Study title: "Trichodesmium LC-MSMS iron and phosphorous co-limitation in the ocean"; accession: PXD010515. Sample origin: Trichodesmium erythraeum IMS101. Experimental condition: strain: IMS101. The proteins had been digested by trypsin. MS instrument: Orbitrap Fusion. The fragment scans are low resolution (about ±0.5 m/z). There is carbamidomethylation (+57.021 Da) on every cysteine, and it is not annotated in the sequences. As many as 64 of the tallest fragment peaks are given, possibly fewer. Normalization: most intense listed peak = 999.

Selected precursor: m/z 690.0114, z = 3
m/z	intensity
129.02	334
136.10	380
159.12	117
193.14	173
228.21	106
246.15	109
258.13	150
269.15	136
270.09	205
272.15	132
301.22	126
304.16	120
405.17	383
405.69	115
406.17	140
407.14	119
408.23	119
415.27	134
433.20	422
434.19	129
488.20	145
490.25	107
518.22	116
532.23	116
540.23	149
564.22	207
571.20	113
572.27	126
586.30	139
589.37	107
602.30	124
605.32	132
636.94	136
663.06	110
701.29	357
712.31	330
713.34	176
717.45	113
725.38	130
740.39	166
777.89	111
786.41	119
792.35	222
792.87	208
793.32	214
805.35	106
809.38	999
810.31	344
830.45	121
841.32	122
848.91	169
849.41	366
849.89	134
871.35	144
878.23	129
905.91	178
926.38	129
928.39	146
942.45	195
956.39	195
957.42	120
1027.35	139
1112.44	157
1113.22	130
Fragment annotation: 246.15 (y2+ +VK) | 540.23 (y4+ +YM) | 712.31 (y6+ +GD) | 809.38 (y7+ +P) | 405.17 (y7++) | 956.39 (y8+ +F) | 564.22 (y10++ +VA) | 304.16 (b6++) | 942.45 (b9+ +GYD) | 1112.44 (b11+ +VA) | 129.02 (y1-H2O+) | 792.35 (y7-NH3+) | 136.10 (immonium Y) | 713.34 (y6+ 13C) | 810.31 (y7+ 13C) | 957.42 (y8+ 13C)
Leading candidate: IKPGNPGYDVAFPGDYMVK
Estimated confidence: 90%
Monoisotopic mass: 2067.0135 Da
Intensity explained: 38%
Cleavages seen: 7 of 18
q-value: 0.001
From protein: Extracellular solute-binding protein, family 1 (Tery_2816, Q110T2)
Precursor neutral mass: 2067.012 Da
Order not shown by the fragments: I1-P6, G7-D9, V10-A11, G14-D15, Y16-M17, V18-K19